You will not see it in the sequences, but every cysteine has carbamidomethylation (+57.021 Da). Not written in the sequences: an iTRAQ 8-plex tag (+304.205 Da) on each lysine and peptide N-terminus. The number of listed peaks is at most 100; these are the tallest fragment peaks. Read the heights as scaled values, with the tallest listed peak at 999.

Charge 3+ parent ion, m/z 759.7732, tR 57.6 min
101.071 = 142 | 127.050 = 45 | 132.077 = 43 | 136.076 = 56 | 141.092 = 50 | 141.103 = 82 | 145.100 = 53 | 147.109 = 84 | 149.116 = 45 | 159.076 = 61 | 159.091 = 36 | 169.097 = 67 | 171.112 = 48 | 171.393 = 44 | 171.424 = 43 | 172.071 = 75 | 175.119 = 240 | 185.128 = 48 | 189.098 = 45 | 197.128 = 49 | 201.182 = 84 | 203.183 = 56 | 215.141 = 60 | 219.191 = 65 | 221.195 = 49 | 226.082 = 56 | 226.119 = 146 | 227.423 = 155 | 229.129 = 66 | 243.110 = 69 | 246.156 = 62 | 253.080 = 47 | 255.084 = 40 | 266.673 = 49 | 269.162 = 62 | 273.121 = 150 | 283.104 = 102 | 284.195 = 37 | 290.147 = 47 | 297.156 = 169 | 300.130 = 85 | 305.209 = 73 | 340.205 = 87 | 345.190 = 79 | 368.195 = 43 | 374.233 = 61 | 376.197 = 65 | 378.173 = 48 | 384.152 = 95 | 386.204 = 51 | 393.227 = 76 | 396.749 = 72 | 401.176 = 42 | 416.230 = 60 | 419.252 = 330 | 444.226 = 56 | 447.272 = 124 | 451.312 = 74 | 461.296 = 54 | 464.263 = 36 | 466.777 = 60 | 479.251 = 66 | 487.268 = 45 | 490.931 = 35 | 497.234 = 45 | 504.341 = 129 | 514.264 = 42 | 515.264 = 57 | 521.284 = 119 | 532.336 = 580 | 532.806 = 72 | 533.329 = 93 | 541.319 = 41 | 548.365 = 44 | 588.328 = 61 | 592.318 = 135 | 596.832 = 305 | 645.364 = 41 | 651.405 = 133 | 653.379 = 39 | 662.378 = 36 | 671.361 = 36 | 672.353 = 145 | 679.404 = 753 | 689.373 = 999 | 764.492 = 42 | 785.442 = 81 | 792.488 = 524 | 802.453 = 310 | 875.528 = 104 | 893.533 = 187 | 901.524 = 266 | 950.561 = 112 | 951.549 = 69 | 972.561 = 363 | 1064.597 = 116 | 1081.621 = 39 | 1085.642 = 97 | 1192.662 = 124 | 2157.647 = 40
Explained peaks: 101.071 is immonium Q, 141.103 is PA-CO internal, 159.076 is TG internal, 169.097 is PA internal, 171.112 is AV internal, 172.071 is GN internal, 175.119 is y1+, 185.128 is LA internal, 197.128 is LT-H2O internal, 215.141 is LT internal, 226.119 is PAG internal, 229.129 is y2-NH3+, 243.110 is NQ internal, 246.156 is y2+, 273.121 is TGN internal, 284.195 is LAV internal, 290.147 is AFA internal, 297.156 is PAGA internal, 300.130 is GNQ internal, 345.190 is y7++, 376.197 is y3-NH3+, 386.204 is LTGN internal, 393.227 is y3+, 401.176 is TGNQ internal, 419.252 is b1+, 444.226 is PAGAF internal, 464.263 is y4+, 504.341 is a2+, 515.264 is PAGAFA internal, 521.284 is y5+, 532.336 is b2+, 592.318 is y6+, 651.405 is a3+, 662.378 is b3-NH3+, 672.353 is y7-NH3+, 679.404 is b3+, 689.373 is y7+, 764.492 is a4+, 785.442 is y8-NH3+, 792.488 is b4+, 802.453 is y8+, 875.528 is b5-H2O+, 893.533 is b5+, 901.524 is y9+, 950.561 is b6+, 972.561 is y10+, 1064.597 is b7+, 1085.642 is y11+, 1192.662 is b8+
Putative IDs:
1. NLFLTGNQLAVLPAGAFAR (prob. 0.99)
Modifications: only the fixed ones; Molecular formula: C98[13C]7H169N28[15N]O27; Monoisotopic mass: 2276.2948 Da; Precursor mass error: +1.3 ppm; Intensity explained: 71%; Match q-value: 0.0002; From protein: Trophoblast glycoprotein (TPBG, A0A452DNH6); Residues: 95-113; Residues the ladder does not order: none

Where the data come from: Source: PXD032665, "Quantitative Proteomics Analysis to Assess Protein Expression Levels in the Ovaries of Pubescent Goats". The sample was prepared from Capra hircus. The peptides come from proteins digested with trypsin. For these measurements the instrument was Q Exactive HF.